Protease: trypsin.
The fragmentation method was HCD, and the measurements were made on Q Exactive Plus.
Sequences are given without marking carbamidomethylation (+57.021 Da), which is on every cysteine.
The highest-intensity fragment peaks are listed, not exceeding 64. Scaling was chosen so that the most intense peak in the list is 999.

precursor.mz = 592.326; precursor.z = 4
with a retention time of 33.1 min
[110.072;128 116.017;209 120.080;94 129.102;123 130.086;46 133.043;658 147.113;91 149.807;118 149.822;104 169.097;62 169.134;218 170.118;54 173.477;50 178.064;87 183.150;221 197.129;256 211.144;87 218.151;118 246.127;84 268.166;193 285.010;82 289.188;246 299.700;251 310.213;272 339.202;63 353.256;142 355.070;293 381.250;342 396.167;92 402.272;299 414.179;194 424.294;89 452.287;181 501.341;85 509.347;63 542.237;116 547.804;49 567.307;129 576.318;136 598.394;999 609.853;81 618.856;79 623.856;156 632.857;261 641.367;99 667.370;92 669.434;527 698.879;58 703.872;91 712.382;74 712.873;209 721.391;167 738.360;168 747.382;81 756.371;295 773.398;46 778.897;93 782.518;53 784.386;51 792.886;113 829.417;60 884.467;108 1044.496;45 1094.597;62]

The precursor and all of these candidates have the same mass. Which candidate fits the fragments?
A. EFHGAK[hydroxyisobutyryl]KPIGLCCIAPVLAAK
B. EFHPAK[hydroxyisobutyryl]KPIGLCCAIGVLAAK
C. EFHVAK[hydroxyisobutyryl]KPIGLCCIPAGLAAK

Result: A, EFHGAK[hydroxyisobutyryl]KPIGLCCIAPVLAAK. A count of matched b and y ions gives 19 for A, 6 for B and 5 for C.

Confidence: 0.85
Peaks accounted for: {"598.394": "y(6)", "133.043": "immonium C(cam)", "669.434": "y(7)", "381.250": "int. PIGL", "402.272": "y(4)", "756.371": "b(6)", "310.213": "int. PVL", "632.857": "b(11)^2", "197.129": "int. PV", "299.700": "y(6)^2", "289.188": "y(3)", "183.150": "int. PI-CO", "169.134": "int. PV-CO", "712.873": "b(12)^2", "414.179": "b(3)", "268.166": "int. PIG", "452.287": "int. PVLAA", "738.360": "b(6)-H2O", "623.856": "b(11)-H2O^2", "576.318": "b(10)^2", "567.307": "b(10)-H2O^2", "110.072": "immonium H", "129.102": "y(1)-H2O", "218.151": "y(2)", "542.237": "b(5)", "792.886": "b(13)^2", "884.467": "b(7)", "120.080": "immonium F", "396.167": "b(3)-H2O", "703.872": "b(12)-H2O^2", "147.113": "y(1)", "211.144": "int. PI", "501.341": "y(5)", "1094.597": "b(9)", "169.097": "int. AP", "782.518": "y(8)", "547.804": "b(9)^2", "130.086": "y(1)-NH3"}